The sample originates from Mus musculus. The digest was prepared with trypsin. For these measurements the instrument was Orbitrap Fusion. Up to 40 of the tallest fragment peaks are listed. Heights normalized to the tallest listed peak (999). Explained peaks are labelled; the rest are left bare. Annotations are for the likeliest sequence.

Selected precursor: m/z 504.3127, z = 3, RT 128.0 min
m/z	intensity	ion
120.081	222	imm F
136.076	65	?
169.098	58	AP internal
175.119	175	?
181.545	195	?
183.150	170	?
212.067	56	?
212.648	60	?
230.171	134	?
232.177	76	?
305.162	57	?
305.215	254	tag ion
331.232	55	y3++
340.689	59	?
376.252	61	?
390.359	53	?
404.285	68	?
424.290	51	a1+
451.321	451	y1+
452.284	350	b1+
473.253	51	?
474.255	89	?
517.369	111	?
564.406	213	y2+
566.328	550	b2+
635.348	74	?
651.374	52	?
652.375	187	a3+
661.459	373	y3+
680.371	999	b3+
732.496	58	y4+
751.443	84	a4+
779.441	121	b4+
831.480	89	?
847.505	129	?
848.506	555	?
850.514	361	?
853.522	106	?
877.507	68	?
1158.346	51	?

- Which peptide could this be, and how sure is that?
  [TMTpro]-FNNVAPLK[TMTpro] - firm

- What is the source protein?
  Contactin-associated protein 1 (Cntnap1, O54991), residues 1216 to 1223.

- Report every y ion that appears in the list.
  y1, y2, y3 and y4.

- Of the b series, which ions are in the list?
  b1, b2, b3 and b4.